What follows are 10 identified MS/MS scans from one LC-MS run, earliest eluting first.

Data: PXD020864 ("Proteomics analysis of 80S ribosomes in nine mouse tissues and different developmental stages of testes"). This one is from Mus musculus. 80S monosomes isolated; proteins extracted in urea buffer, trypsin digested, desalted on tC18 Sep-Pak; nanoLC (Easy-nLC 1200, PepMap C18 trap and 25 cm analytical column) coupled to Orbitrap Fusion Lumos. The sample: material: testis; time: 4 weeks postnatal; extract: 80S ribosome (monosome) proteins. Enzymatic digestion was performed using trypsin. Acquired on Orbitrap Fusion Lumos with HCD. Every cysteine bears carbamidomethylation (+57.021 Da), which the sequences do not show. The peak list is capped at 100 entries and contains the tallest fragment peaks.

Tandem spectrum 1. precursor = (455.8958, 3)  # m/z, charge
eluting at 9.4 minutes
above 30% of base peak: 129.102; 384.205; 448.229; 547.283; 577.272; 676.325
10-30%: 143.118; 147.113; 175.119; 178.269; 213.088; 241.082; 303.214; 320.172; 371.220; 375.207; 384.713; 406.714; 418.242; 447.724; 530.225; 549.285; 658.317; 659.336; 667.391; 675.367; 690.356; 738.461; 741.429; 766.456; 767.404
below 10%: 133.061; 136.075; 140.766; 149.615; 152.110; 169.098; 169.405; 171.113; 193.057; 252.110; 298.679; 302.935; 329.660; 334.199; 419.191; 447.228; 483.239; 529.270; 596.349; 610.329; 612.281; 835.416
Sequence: RYQEIEEDRK
Confidence: 99%
Not ruled out: n/a
Chemical formula: C57H92N18O21
Calculated mass: 1364.6684 Da
What each peak is:
y1-H2O	129.102
imm. Y	136.075
y1	147.113
y2^2+	152.110
y2	303.214
b2	320.172
y5-H2O^2+	329.660
y3	418.242
b3	448.229
y4-H2O	529.270
y4	547.283
b4	577.272
y5-H2O	658.317
y5	676.325
b5	690.356

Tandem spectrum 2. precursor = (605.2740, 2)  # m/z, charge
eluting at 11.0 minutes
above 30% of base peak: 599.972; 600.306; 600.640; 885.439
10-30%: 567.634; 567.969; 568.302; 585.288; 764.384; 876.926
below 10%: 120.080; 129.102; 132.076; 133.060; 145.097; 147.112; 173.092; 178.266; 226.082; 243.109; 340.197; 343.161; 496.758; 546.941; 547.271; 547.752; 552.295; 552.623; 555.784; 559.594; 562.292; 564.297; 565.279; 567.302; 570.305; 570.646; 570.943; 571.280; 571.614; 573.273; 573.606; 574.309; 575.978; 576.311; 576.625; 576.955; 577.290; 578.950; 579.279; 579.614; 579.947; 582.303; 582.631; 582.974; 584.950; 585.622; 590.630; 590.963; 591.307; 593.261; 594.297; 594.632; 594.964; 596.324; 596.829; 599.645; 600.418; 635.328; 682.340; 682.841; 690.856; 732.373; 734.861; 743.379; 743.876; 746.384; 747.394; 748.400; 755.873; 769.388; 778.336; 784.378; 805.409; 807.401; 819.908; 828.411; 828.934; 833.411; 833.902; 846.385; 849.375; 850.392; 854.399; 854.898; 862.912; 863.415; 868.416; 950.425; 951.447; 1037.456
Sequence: TASTAGQADMEK
Confidence: 90%
Not ruled out: n/a
Chemical formula: C47H80N14O21S
Calculated mass: 1208.5343 Da
What each peak is:
y1-H2O	129.102
a2	145.097
y1	147.112
b2	173.092
b4-H2O	343.161
y5	593.261
y7	778.336
y8	849.375
y9	950.425
y10	1037.456

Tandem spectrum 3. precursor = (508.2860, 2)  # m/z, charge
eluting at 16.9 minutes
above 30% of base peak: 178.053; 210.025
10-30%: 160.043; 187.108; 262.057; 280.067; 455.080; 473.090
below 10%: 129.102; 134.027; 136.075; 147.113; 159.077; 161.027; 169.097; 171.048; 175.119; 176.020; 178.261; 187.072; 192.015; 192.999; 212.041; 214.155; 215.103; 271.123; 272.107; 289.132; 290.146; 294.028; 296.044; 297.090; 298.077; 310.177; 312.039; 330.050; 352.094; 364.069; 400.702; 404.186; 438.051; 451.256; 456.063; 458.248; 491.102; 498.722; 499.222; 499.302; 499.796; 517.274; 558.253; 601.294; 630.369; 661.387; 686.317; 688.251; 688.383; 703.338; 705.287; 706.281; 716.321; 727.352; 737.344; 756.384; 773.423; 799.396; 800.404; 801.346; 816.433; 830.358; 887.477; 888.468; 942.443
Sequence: KAQGWQGLK
Confidence: 90%
Not ruled out: n/a
Chemical formula: C46H74N14O12
Calculated mass: 1014.5611 Da
What each peak is:
y1-H2O	129.102
y1	147.113
y6	688.383
b7	756.384
y7	816.433
y8	887.477

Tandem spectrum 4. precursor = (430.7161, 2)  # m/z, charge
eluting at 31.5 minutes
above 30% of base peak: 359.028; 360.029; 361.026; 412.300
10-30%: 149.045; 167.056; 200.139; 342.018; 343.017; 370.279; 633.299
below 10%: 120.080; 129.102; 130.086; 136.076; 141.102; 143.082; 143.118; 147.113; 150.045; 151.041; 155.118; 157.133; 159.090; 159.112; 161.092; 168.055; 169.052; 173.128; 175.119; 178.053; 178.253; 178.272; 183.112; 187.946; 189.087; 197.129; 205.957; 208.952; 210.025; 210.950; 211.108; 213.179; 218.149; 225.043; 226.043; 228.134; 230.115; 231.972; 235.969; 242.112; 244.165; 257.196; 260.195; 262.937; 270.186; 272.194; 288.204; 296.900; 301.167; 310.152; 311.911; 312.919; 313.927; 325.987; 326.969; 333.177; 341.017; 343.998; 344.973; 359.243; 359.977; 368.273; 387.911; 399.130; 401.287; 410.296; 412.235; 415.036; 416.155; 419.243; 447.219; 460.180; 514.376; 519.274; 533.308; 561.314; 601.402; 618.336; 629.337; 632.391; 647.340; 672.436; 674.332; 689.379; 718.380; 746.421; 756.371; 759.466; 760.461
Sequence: NIWNDAK
Confidence: 90%
Not ruled out: n/a
Chemical formula: C38H57N11O12
Calculated mass: 859.4188 Da
What each peak is:
y1-H2O	129.102
y1-NH3	130.086
y1	147.113
imm. W	159.090
a2	200.139
b2-NH3	211.108
y2	218.149
b2	228.134
y3	333.177
y4	447.219
y5	633.299

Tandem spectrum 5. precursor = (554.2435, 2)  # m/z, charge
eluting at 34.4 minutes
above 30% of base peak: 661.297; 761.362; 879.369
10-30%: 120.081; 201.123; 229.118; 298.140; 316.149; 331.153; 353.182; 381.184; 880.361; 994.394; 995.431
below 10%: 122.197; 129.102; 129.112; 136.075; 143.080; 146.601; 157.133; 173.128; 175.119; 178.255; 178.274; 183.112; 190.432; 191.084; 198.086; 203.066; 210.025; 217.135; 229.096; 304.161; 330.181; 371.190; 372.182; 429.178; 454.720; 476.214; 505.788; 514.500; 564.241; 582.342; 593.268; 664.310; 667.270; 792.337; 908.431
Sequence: LDSMPMEER
Confidence: 99%
Not ruled out: n/a
Chemical formula: C44H74N12O17S2
Calculated mass: 1106.4736 Da
What each peak is:
imm. R	129.112
y1	175.119
a2	201.123
internal DS	203.066
b2	229.118
b3-H2O	298.140
y2	304.161
b3	316.149
y5^2+	331.153
b4-H2O	429.178
y4	564.241
y5	661.297
y6	792.337
y7	879.369
y8	994.394

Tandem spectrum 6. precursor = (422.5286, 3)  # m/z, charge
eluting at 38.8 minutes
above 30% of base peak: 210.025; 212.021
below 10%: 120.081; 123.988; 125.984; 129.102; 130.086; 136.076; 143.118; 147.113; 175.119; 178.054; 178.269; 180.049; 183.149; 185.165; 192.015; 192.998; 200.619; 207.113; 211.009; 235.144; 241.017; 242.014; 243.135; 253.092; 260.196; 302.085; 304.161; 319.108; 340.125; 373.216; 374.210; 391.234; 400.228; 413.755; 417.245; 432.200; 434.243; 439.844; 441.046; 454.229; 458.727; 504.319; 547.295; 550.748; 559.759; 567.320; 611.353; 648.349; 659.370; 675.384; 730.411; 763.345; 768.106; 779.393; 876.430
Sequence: FSDHMTFPQR
Confidence: 90%
Not ruled out: n/a
Chemical formula: C56H80N16O16S
Calculated mass: 1264.5659 Da
What each peak is:
imm. F	120.081
y1	175.119
y3^2+	200.619
a2	207.113
y3	400.228
y7^2+	458.727
y4	547.295
y9-H2O^2+	550.748
y9^2+	559.759
y5	648.349
y6	779.393

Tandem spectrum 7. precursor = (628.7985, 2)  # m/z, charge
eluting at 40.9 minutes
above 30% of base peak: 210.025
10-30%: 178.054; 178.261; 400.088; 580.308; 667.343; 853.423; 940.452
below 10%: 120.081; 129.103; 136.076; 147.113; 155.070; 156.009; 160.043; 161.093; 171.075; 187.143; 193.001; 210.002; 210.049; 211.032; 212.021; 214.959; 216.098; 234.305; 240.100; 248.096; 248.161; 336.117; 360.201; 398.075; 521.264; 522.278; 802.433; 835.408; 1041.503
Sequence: AGSTSWSGFQTK
Confidence: 99%
Not ruled out: n/a
Chemical formula: C55H81N15O19
Calculated mass: 1255.5833 Da
What each peak is:
imm. F	120.081
y1-H2O	129.103
y1	147.113
b3	216.098
y2	248.161
y5	580.308
y6	667.343
y7-H2O	835.408
y7	853.423
y8	940.452
y9	1041.503

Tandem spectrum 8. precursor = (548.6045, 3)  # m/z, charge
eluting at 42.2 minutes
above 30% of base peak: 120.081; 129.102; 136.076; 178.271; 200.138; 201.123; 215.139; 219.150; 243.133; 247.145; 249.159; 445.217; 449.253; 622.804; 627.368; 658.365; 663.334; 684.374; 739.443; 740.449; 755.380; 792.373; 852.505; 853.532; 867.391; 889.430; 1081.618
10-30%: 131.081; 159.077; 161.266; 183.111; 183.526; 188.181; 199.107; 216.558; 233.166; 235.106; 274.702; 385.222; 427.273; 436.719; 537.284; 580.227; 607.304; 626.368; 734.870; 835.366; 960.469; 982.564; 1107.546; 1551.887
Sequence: ASQLHFAPEDSLNSK
Confidence: 99%
Not ruled out: n/a
Chemical formula: C71H110N20O25
Calculated mass: 1642.7951 Da
What each peak is:
imm. F	120.081
y1-H2O	129.102
a2	131.081
b2	159.077
y8^2+	445.217
b5	537.284
y11^2+	622.804
y6	663.334
y13-NH3^2+	734.870
b7	755.380
y7	792.373
y8	889.430
y9	960.469
y10	1107.546

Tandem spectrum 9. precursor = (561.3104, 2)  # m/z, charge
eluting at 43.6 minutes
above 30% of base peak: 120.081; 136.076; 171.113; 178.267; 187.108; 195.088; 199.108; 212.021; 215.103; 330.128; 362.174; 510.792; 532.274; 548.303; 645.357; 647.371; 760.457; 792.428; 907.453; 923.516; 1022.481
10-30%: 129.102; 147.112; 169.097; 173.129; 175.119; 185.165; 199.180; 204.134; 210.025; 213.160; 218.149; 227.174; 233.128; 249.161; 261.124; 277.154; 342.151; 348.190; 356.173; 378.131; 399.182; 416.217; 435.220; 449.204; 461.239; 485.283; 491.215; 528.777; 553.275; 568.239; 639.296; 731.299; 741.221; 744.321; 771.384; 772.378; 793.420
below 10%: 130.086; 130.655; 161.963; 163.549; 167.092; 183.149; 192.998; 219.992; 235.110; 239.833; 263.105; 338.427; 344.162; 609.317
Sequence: TPYIVLSGSGK
Confidence: 99%
Not ruled out: n/a
Chemical formula: C51H84N12O16
Calculated mass: 1120.6128 Da
What each peak is:
y1-H2O	129.102
y1-NH3	130.086
imm. Y	136.076
y1	147.112
a2	171.113
y2-NH3	187.108
b2	199.108
y2	204.134
b3-H2O	344.162
y4	348.190
b3	362.174
y5	435.220
y10^2+	510.792
y6	548.303
y7	647.371
y8	760.457
y9	923.516

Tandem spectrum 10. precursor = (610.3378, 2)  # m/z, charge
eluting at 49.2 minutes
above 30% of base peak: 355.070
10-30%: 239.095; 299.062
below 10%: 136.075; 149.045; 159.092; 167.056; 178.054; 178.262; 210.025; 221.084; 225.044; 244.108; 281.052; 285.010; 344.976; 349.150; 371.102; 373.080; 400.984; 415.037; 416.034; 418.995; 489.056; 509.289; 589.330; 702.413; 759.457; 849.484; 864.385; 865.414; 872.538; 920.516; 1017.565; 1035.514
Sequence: TTPAFLSQNIK
Confidence: 90%
Not ruled out: n/a
Chemical formula: C55H90N14O17
Calculated mass: 1218.6608 Da
What each peak is:
y9^2+	509.289
y5	589.330
y6	702.413
y7	849.484
y8	920.516
y9	1017.565